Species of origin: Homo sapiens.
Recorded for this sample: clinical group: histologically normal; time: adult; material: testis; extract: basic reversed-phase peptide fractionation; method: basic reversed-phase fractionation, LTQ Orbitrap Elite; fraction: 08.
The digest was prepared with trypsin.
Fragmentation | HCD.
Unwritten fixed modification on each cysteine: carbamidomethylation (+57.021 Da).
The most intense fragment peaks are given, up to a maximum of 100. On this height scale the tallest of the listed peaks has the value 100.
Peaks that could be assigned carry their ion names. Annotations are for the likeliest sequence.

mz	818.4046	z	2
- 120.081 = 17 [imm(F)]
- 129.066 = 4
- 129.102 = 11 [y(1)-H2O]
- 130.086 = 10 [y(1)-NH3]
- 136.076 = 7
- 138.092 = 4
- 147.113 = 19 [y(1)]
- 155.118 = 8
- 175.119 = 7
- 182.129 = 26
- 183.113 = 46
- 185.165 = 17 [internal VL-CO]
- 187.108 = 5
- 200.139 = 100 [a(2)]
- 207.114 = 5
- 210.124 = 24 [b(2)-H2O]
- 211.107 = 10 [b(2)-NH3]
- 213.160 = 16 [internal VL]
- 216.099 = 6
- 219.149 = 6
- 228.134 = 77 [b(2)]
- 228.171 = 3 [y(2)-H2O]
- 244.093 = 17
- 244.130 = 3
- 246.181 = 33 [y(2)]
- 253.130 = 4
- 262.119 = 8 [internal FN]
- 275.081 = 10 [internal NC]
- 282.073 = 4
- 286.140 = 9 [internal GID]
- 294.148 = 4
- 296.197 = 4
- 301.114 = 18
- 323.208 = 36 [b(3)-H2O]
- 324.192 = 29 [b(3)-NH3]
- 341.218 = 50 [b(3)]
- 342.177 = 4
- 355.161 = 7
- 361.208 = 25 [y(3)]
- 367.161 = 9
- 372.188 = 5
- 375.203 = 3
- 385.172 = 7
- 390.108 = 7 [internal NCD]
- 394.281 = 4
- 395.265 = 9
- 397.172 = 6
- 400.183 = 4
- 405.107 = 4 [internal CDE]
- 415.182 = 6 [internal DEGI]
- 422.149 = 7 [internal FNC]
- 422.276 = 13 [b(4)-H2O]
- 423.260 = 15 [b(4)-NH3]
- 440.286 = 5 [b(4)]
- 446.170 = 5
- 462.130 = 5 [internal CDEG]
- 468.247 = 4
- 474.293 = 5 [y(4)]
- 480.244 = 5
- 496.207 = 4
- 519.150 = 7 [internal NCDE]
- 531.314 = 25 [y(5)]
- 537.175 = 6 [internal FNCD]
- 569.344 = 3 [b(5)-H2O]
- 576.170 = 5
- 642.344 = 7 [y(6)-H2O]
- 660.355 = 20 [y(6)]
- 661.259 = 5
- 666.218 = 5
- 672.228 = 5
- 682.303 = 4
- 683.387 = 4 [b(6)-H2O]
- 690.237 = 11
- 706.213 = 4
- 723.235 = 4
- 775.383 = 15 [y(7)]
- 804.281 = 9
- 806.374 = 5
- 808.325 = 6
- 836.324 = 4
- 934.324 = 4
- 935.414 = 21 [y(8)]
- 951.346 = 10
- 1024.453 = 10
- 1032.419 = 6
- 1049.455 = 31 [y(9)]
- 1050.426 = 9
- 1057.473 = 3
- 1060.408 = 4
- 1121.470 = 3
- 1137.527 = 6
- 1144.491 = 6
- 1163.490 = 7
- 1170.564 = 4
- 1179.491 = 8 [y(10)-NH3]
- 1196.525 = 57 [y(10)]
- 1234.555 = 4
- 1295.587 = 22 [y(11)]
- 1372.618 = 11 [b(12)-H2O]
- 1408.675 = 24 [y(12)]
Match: QVLVFNCDEGIDVK (99%)
Monoisotopic mass: 1634.7974 Da; Precursor mass error: -1.7 ppm; Intensity explained: 68%; Backbone bonds with an ion: 12 of 13; Taxon: Homo sapiens